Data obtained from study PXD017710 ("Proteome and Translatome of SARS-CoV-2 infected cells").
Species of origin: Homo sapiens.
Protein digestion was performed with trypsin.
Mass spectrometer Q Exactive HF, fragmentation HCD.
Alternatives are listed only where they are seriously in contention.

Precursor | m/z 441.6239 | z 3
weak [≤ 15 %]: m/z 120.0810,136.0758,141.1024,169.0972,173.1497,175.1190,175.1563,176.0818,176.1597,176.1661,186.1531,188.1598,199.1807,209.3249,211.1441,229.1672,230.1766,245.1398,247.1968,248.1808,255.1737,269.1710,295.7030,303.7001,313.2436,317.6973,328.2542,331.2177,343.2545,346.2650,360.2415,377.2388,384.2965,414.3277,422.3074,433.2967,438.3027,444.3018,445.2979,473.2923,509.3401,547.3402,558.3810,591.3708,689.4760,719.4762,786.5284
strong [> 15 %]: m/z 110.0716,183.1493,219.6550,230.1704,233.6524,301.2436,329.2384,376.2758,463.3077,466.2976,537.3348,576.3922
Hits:
- (tmt)-VHAPLLSK(tmt) (confidence 99%)
PTMs: a TMT 6/10/11-plex tag on the N-terminus and a TMT 6/10/11-plex tag on K8
Calculated monoisotopic mass: 1321.8488 Da
Precursor mass error: +0.8 ppm
Explained intensity: 83%
Backbone bonds with an ion: 7 of 7
Taxon: Homo sapiens
Measured neutral mass: 1321.850 Da
Residues the ladder does not order: none
Interpreted peaks:
329.2384 → b1+
230.1704 → intact tag
466.2976 → b2+
463.3077 → y2+
301.2436 → a1+
537.3348 → b3+
576.3922 → y3+
183.1493 → internal-PL-CO
233.6524 → b2++
110.0716 → Imm-H
376.2758 → y1+
438.3027 → a2+
689.4760 → y4+
269.1710 → b3++
509.3401 → a3+
211.1441 → internal-PL
317.6973 → b4++
786.5284 → y5+
558.3810 → y3-H2O+
169.0972 → internal-AP
141.1024 → internal-AP-CO
445.2979 → y2-H2O+